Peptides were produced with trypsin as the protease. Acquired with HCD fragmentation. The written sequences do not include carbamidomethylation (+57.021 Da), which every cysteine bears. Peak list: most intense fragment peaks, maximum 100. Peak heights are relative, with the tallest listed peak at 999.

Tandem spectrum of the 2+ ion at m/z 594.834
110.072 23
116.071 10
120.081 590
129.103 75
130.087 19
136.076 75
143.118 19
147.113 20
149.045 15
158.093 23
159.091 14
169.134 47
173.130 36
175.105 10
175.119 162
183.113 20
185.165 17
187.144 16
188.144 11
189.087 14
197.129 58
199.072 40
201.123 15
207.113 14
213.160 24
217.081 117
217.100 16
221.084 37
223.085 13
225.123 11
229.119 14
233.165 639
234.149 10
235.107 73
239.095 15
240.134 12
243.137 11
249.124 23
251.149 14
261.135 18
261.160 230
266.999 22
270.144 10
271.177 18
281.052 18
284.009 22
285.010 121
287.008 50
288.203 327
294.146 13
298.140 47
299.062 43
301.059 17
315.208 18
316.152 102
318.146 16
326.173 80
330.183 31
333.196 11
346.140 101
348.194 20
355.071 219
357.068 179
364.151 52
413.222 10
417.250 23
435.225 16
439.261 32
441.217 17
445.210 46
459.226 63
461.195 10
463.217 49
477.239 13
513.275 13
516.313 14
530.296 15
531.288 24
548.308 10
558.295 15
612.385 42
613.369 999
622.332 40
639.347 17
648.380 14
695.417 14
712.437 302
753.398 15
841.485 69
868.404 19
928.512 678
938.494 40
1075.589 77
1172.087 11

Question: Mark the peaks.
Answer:
* 175.119 = y1+ +R
* 288.203 = y2+ +L
* 417.250 = y3+ +Q[Deamidated]
* 516.313 = y4+ +V
* 613.369 = y5+ +P
* 712.437 = y6+ +V
* 841.485 = y7+ +E
* 928.512 = y8+ +S
* 1075.589 = y9+ +F
* 261.160 = b2+ +IF
* 348.194 = b3+ +S
* 477.239 = b4+ +E
* 158.093 = y1-NH3+
* 271.177 = y2-NH3+
* 695.417 = y6-NH3+
* 330.183 = b3-H2O+
* 459.226 = b4-H2O+
* 558.295 = b5-H2O+
* 233.165 = a2+
* 169.134 = internal VP-CO
* 189.087 = internal SE-CO
* 197.129 = internal VP
* 199.072 = internal SE-H2O
* 201.123 = internal EV-CO
* 207.113 = internal FS-CO
* 217.081 = internal SE
* 217.100 = internal FS-H2O
* 229.119 = internal EV
* 235.107 = internal FS
* 243.137 = internal Q[Deamidated]L
* 298.140 = internal SEV-H2O
* 316.152 = internal SEV
* 326.173 = internal EVP
* 346.140 = internal FSE-H2O
* 364.151 = internal FSE
* 463.217 = internal FSEV
* 120.081 = imm(F)

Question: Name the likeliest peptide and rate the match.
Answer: IFSEVPVQ[Deamidated]LR
Assignment confidence: 99%

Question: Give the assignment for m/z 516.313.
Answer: Identity of m/z 516.313: y4+ - the last 4 residues (VQLR), charge 1+.

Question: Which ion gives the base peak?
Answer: The ion at m/z 613.369 is y5+, corresponding to the last 5 residues (PVQLR), charge 1+.